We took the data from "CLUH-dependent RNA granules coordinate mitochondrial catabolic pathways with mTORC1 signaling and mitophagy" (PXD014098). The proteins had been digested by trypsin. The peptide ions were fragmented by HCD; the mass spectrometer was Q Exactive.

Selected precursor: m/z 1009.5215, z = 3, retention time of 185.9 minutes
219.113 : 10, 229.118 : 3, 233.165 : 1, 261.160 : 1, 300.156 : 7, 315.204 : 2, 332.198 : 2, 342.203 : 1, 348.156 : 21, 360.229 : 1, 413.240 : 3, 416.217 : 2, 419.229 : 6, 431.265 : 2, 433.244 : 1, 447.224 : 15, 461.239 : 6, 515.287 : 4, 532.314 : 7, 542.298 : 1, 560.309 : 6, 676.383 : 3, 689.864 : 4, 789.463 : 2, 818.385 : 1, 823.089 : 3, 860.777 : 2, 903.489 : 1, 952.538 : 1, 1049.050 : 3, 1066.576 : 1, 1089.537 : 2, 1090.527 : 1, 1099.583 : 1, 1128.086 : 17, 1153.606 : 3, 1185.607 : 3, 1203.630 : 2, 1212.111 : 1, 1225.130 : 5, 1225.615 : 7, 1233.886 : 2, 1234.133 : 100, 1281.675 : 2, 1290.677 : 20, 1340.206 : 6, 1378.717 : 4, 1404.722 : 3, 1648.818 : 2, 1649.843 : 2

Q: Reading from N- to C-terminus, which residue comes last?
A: The residue is arginine (R).

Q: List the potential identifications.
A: FAEVLPDGTYQRLGTPQSNYLGMLVTR, probability 99%

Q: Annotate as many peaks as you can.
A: 219.113 b2, 229.118 EV internal, 300.156 AEV internal, 342.203 EVL internal, 348.156 b3, 413.240 AEVL internal, 419.229 a4, 447.224 b4, 532.314 a5, 542.298 b5-H2O, 560.309 b5, 676.383 y6, 689.864 y12^2, 789.463 y7, 903.489 y16^2, 952.538 y8, 1049.050 y18^2, 1066.576 y9, 1099.583 y19^2, 1128.086 y20^2, 1153.606 y10, 1185.607 y21^2, 1225.130 y22-H2O^2, 1225.615 y22-NH3^2, 1234.133 y22^2, 1281.675 y11, 1290.677 y23^2, 1340.206 y24^2, 1378.717 y12, 1404.722 y25^2, 1648.818 b15

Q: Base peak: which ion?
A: The m/z 1234.133 peak is y22^2, meaning the last 22 residues (PDGTYQRLGTPQSNYLGMLVTR), charge 2+.